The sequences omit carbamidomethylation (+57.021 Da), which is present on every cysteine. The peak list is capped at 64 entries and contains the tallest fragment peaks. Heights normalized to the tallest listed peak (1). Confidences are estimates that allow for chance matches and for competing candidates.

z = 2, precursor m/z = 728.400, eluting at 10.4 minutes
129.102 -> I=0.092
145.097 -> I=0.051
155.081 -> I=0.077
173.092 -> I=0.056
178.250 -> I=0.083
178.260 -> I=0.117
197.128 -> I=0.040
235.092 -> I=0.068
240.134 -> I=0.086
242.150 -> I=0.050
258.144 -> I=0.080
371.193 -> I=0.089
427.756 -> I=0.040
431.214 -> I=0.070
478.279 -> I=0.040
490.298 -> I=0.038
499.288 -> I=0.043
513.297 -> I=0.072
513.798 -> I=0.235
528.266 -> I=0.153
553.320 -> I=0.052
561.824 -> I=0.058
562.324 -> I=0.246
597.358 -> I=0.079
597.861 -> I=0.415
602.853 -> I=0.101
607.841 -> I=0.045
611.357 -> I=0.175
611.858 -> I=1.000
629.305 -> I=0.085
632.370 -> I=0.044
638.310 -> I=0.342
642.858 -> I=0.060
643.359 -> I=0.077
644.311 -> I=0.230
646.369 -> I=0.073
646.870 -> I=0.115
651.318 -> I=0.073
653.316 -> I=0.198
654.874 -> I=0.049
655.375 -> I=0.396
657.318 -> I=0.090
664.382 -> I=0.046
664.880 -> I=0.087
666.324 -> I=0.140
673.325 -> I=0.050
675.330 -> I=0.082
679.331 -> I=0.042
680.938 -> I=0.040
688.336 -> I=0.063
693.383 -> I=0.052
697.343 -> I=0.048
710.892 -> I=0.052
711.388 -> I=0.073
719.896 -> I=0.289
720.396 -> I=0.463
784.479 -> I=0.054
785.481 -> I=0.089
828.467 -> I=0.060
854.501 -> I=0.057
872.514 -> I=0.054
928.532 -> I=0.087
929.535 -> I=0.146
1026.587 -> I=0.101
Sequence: ATAGKRKASGPPVSE
P(correct): 0.95
Modifications: none
Chemical formula: C61H106N20O21
Monoisotopic mass: 1454.7841 Da
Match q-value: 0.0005
Species: Homo sapiens
Observed mass: 1454.785 Da
Termini: one end was not made by the enzyme
Fragment ions:
a(2) 145.097
b(2)-18 155.081
b(2) 173.092
y(2) 235.092
y(4) 431.214
b(11)^2 513.297
y(5) 528.266
b(12)^2 561.824
b(13)^2 611.357
b(14)^2 654.874
b(8) 784.479
b(10) 928.532

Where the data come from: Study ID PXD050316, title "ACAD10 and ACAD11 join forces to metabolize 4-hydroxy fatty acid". Species of origin: Homo sapiens. Conditions of this sample: material: cell lysate affinity pull-down; extract: anti-HA pull-down. The protease here was Glu-C. The mass spectrometer used was Orbitrap Fusion Lumos, with HCD as the fragmentation method.